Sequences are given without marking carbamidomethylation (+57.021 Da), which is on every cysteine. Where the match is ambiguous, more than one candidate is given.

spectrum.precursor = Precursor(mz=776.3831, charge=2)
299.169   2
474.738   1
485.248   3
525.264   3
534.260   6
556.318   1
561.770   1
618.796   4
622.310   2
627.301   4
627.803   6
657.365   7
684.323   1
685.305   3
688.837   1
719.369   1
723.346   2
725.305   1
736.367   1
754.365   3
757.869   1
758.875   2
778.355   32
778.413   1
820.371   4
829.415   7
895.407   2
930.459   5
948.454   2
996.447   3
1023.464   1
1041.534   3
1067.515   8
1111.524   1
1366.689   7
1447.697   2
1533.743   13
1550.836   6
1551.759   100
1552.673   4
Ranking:
1) NALWHTGDTPGQVR | 99%
Calculated monoisotopic mass: 1550.7590 Da | Precursor error: -4.7 ppm | Intensity explained: 66% | Backbone bonds with an ion: 8 of 13 | Order not shown by the fragments: G7-D8, P10-R14
Peak annotations: precursor (1551.76) | y10 (1067.52) | y6 (657.37) | y12 (1366.69) | y8 (829.42) | y10 2+ (534.26) | y11 2+ 13C (627.80) | y9 (930.46) | y11 2+ (627.30) | y11-NH3 2+ (618.80) | b9 (996.45) | y10-H2O 2+ (525.26) | b4 (485.25) | b5 (622.31) | b3 (299.17) | b6 (723.35) | b8 (895.41) | y5 (556.32) | y13 2+ (719.37)

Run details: The sample was digested using trypsin. Data were collected on timsTOF Pro.